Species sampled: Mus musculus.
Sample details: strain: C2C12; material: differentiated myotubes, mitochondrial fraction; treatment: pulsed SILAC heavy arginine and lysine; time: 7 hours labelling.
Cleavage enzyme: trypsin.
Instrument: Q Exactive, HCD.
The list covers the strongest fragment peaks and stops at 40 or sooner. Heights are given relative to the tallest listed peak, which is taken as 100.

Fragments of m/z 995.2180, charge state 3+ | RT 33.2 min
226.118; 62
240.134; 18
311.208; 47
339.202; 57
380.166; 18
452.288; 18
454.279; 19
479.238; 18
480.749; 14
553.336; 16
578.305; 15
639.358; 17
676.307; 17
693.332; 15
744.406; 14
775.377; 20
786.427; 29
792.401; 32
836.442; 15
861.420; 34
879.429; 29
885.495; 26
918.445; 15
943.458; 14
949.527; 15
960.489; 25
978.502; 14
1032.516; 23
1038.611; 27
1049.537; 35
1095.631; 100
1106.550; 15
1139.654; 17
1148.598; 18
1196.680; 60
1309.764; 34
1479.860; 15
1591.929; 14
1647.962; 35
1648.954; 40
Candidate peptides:
1) QNHVVDVSVAVSTPAGLITPIVFNAH[+57.0215]IK (0.70)
2) something unlisted (0.30)
Measured neutral mass: 2982.632 Da
Ion assignments: y9 = 1095.631, internal-PAG = 226.118, y10 = 1196.680, internal-PAGL = 339.202, y15 isotope = 1648.954, b10 = 1049.537, y15 = 1647.962, y11 = 1309.764, b8-H2O = 861.420, b7 = 792.401, b8 = 879.429, y6 = 786.427, y7 = 885.495, b9-H2O = 960.489, b10-NH3 = 1032.516, b7-NH3 = 775.377, y3 = 454.279, b4 = 479.238, b11 = 1148.598, b3 = 380.166, internal-PAGLI = 452.288, y5 = 639.358, b6-NH3 = 676.307, internal-PAGLIT = 553.336, y13 = 1479.860, b5 = 578.305, b6 = 693.332, b9-H2O 2+ = 480.749, b9 = 978.502